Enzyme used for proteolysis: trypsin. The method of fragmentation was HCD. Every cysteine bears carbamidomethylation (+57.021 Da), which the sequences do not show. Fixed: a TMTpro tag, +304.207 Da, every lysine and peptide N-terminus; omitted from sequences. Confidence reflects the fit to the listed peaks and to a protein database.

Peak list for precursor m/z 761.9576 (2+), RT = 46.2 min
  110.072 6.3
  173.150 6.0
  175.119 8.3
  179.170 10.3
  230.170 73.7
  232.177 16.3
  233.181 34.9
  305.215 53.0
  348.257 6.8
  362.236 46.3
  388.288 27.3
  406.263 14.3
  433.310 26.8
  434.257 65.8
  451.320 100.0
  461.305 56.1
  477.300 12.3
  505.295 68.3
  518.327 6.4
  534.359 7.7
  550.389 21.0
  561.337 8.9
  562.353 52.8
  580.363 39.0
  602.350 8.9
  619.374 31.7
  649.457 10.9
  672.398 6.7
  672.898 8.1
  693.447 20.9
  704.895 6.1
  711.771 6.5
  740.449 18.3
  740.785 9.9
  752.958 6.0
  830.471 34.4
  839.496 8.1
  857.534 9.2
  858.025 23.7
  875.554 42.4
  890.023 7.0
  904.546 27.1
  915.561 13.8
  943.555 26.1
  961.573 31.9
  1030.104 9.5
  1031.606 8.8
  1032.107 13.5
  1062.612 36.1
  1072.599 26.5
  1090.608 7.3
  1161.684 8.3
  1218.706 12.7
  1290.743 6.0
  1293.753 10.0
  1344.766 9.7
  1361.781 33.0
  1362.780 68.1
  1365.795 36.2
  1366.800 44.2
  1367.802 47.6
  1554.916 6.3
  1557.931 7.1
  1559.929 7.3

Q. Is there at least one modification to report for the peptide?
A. None to report.

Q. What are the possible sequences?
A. GVTGPNIEK - 99%

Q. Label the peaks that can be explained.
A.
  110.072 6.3 none
  173.150 6.0 none
  175.119 8.3 none
  179.170 10.3 none
  230.170 73.7 none
  232.177 16.3 none
  233.181 34.9 none
  305.215 53.0 cleaved tag
  348.257 6.8 none
  362.236 46.3 b1
  388.288 27.3 none
  406.263 14.3 none
  433.310 26.8 a2
  434.257 65.8 none
  451.320 100.0 y1
  461.305 56.1 b2
  477.300 12.3 none
  505.295 68.3 none
  518.327 6.4 none
  534.359 7.7 a3
  550.389 21.0 none
  561.337 8.9 none
  562.353 52.8 b3
  580.363 39.0 y2
  602.350 8.9 none
  619.374 31.7 b4
  649.457 10.9 none
  672.398 6.7 none
  672.898 8.1 none
  693.447 20.9 y3
  704.895 6.1 none
  711.771 6.5 none
  740.449 18.3 none
  740.785 9.9 none
  752.958 6.0 precursor-H2O 2+
  830.471 34.4 b6
  839.496 8.1 none
  857.534 9.2 none
  858.025 23.7 none
  875.554 42.4 none
  890.023 7.0 none
  904.546 27.1 y5
  915.561 13.8 a7
  943.555 26.1 b7
  961.573 31.9 y6
  1030.104 9.5 none
  1031.606 8.8 none
  1032.107 13.5 none
  1062.612 36.1 y7
  1072.599 26.5 b8
  1090.608 7.3 none
  1161.684 8.3 y8
  1218.706 12.7 none
  1290.743 6.0 none
  1293.753 10.0 none
  1344.766 9.7 none
  1361.781 33.0 none
  1362.780 68.1 none
  1365.795 36.2 none
  1366.800 44.2 none
  1367.802 47.6 none
  1554.916 6.3 none
  1557.931 7.1 none
  1559.929 7.3 none

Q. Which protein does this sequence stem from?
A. Isoform 2 of SPATS2-like protein (SPATS2L, Q9NUQ6-2, Homo sapiens), residues 146 to 154.

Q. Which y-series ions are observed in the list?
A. y1, y2, y3, y5, y6, y7 and y8.